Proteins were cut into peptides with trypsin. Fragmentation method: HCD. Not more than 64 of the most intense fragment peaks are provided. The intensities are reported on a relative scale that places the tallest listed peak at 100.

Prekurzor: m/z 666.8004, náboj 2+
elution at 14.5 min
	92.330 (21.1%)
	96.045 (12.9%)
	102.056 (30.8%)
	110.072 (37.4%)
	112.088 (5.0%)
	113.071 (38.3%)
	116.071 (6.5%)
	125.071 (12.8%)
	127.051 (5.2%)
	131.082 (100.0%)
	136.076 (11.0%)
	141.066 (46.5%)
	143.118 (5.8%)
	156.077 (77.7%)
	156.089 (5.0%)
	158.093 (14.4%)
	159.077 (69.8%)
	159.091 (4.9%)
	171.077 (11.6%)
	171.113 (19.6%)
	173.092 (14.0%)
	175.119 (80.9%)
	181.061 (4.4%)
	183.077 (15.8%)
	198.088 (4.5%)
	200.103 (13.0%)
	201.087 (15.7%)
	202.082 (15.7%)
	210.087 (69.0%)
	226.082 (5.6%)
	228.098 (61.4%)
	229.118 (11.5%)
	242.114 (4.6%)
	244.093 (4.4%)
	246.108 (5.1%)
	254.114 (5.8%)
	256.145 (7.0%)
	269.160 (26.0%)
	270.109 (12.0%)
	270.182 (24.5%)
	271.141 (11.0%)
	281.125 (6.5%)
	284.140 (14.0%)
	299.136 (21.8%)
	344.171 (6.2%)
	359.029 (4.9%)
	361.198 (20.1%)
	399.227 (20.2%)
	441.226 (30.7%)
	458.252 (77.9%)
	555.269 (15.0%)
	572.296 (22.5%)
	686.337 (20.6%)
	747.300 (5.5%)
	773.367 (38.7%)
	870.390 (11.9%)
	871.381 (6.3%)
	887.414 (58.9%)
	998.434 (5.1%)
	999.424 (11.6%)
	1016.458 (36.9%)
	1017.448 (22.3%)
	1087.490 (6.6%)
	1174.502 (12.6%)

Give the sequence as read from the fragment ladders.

The precursor ion (m/z 666.8004, charge 2+) has a neutral mass of 1331.586 Da.

y series, C-terminal end first, starting from the mass of water plus a proton (19.018):
y1 175.119: +156.101 = R
y2 361.198: +186.079 = W
y3 458.252: +97.054 = P
y4 572.296: +114.044 = N
y5 686.337: +114.041 = N
y6 773.367: +87.030 = S
y7 887.414: +114.047 = N
y8 1016.458: +129.044 = E
y9 1087.490: +71.032 = A
The last y ion falls 245.10 short of MH+, which corresponds to residues left unassigned

The b ladder begins at 1.007 (a proton) and is read from the N-terminus:
b2 159.077: +158.070 = tentatively A + S, or G + T, order unknown
b3 246.108: +87.031 = S

Putting the steps together: [158.070]SAENSNNPWR. This is not a full sequence.

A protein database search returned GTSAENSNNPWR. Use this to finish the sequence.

158.070: GT, 158.069 by calculation
Total: 1331.585 Da calculated, 1331.586 Da from the precursor.

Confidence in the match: 99%
Fragment ions: a2 131.08; y1 175.12; y3 458.25; b2 159.08; b3-18 228.10; y7 887.41; b2-18 141.07; y6 773.37; y8 1016.46; E immonium 102.06; y3-17 441.23; y4 572.30; b4-18 299.14; y5 686.34; y2 361.20; internal-AE-18 183.08; internal-NS 202.08; internal-AE 201.09; y4-17 555.27; y1-17 158.09; internal-AE-28 173.09; internal-PW 284.14; y7-17 870.39; y8-17 999.42; internal-PW-28 256.15; y9 1087.49; y2-17 344.17; internal-EN-18 226.08; y8-18 998.43; b3 246.11; R-17 immonium 112.09; W immonium 159.09; internal-EN 244.09